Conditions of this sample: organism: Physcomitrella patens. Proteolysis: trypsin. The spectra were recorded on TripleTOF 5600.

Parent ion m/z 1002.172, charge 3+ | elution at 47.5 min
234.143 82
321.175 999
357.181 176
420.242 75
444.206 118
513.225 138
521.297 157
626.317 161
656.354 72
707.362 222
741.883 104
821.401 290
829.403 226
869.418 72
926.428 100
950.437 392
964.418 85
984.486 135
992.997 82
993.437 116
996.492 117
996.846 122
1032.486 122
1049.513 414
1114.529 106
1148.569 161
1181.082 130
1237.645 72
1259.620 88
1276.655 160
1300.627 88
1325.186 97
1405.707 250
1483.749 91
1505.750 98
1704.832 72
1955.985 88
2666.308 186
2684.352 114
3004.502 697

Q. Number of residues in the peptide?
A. It contains 29 residues.

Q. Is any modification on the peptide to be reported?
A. No.

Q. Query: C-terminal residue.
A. Lysine, symbol K.

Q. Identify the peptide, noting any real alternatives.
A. DIQSSLNAGDLSVTVVEQVVENGETVSSK 99%

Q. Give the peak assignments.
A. y2 (234.143); y3 (321.175); b3 (357.181); y4 (420.242); b4 (444.206); b5-H2O (513.225); y5 (521.297); b6-H2O (626.317); y7 (707.362); y8 (821.401); b8 (829.403); y9 (950.437); p-NH3+++ (996.492); y10-NH3 (1032.486); y10 (1049.513); b11 (1114.529); y11 (1148.569); y23++ (1181.082); y24++ (1237.645); y12-NH3 (1259.620); y12 (1276.655); b13 (1300.627); y13 (1405.707); b15-NH3 (1483.749); y16 (1704.832); b19 (1955.985); b26-H2O (2666.308); b26 (2684.352); p (3004.502)

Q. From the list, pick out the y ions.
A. y2, y3, y4, y5, y7, y8, y9, y10, y11, y12, y13, y16, y23 and y24.

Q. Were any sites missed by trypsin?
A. Zero.

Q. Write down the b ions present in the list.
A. b3, b4, b8, b11, b13, b19 and b26.

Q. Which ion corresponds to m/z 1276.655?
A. Peak m/z 1276.655 -> y12: the last 12 residues (QVVENGETVSSK), charge 1+.